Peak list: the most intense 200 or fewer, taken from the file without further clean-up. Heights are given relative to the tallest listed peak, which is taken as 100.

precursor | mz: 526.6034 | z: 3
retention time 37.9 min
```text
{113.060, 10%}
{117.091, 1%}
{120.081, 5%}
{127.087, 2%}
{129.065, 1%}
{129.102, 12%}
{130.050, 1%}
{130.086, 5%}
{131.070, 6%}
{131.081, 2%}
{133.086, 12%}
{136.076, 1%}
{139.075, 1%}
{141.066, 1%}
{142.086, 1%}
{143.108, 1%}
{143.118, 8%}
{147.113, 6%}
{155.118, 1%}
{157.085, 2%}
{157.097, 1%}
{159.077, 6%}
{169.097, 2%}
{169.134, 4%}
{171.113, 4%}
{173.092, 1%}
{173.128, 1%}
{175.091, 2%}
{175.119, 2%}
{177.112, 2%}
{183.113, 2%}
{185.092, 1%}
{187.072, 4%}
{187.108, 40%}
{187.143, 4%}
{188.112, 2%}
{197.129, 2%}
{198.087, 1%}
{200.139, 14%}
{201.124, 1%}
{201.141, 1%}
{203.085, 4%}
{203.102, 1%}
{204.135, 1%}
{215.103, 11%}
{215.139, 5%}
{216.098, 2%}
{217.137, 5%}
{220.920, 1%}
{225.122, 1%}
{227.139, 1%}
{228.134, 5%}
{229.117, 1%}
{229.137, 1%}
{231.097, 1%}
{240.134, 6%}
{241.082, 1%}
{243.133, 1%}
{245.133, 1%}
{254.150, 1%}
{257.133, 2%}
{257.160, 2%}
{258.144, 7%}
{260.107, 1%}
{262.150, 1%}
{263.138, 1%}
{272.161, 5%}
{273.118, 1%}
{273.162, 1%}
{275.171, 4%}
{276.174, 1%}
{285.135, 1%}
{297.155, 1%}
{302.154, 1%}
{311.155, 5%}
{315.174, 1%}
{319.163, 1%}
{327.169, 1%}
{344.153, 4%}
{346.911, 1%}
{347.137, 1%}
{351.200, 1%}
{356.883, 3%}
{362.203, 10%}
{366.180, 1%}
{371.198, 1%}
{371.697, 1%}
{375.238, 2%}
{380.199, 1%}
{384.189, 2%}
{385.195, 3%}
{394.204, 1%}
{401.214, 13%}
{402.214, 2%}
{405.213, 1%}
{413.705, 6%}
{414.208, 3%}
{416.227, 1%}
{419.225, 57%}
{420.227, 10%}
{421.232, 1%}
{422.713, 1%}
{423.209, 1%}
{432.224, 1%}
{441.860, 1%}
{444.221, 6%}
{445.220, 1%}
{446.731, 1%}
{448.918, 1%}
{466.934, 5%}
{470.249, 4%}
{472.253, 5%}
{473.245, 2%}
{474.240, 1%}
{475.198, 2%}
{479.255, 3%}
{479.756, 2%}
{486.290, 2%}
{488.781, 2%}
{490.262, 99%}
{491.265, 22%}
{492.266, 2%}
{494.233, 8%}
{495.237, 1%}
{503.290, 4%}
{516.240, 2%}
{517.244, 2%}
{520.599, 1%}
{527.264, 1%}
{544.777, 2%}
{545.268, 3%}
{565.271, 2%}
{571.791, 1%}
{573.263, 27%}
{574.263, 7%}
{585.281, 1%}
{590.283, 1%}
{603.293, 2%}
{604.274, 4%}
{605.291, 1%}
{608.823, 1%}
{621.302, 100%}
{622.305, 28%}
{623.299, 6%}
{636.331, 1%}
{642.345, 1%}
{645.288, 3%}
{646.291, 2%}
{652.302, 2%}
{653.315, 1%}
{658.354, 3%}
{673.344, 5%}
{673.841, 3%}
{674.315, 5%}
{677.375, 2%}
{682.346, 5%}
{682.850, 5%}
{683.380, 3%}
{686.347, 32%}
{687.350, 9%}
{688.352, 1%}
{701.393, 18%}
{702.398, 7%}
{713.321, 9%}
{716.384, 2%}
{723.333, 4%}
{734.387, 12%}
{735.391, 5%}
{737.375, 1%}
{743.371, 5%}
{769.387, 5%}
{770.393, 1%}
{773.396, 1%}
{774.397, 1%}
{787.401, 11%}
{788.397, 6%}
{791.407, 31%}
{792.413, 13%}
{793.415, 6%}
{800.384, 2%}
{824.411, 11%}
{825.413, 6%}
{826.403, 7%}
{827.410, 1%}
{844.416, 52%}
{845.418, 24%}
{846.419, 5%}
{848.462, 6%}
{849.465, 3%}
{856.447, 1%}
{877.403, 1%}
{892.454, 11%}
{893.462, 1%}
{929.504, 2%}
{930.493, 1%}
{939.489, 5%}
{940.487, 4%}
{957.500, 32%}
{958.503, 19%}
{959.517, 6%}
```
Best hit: TRGEELTGLMAGSQK
Estimated confidence: 99%
Modifications: none; Calculated monoisotopic mass: 1576.7879 Da; Precursor mass error: +0.3 ppm; Bond coverage: 12 of 14; Source protein: Synaptosomal-associated protein 47 (SNAP47, Q5SQN1); Organism: Homo sapiens
What each peak is:
int(AG): 129.065
y1-H2O: 129.102
y1-NH3: 130.086
int(TG-CO): 131.081
int(TG-H2O): 141.066
int(GL-CO): 143.118
y1: 147.113
int(TG): 159.077
int(GL): 171.113
y3-NH3++: 173.092
int(MA-CO): 175.091
int(GE): 187.072
int(LT-CO): 187.143
int(LT-H2O): 197.129
int(SQ-H2O): 198.087
int(MA): 203.085
int(LT): 215.139
int(SQ): 216.098
int(LM-CO): 217.137
int(EL-H2O): 225.122
int(EL): 243.133
int(LM): 245.133
int(LTG-H2O): 254.150
y2-H2O: 257.160
y2-NH3: 258.144
int(MAG): 260.107
int(LTG): 272.161
int(GSQ): 273.118
int(LTG) isotope: 273.162
y2: 275.171
y2 isotope: 276.174
int(GLM): 302.154
y6++: 311.155
b3: 315.174
int(MAGS): 347.137
y3: 362.203
b7-H2O++: 385.195
b7++: 394.204
y4-H2O: 401.214
y4-H2O isotope: 402.214
b8-H2O++: 413.705
b8-H2O++ isotope: 414.208
a4: 416.227
y4: 419.225
y4 isotope: 420.227
y4 2nd isotope: 421.232
b8++: 422.713
b4: 444.221
b4 isotope: 445.220
y9++: 446.731
b9-H2O++: 470.249
y5-H2O: 472.253
b9++: 479.255
b9++ isotope: 479.756
y5: 490.262
y5 isotope: 491.265
y5 2nd isotope: 492.266
precursor-H2O+++: 520.599
b10++: 544.777
a5: 545.268
b5: 573.263
b5 isotope: 574.263
y6-H2O: 603.293
y6-NH3: 604.274
y6: 621.302
y6 isotope: 622.305
a6: 658.354
b6: 686.347
b6 isotope: 687.350
b6 2nd isotope: 688.352
y7: 734.387
y7 isotope: 735.391
b7-H2O: 769.387
b7-H2O isotope: 770.393
y8-H2O: 773.396
y8-H2O isotope: 774.397
b7: 787.401
b7 isotope: 788.397
y8: 791.407
y8 isotope: 792.413
y8 2nd isotope: 793.415
b8-H2O: 826.403
b8-H2O isotope: 827.410
b8: 844.416
b8 isotope: 845.418
b8 2nd isotope: 846.419
y9: 892.454
y9 isotope: 893.462
a9: 929.504
b9-H2O: 939.489
b9-H2O isotope: 940.487
b9: 957.500
b9 isotope: 958.503

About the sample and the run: The biological material was derived from Homo sapiens. Proteins were subjected to digestion with trypsin. The spectra were recorded with HCD fragmentation.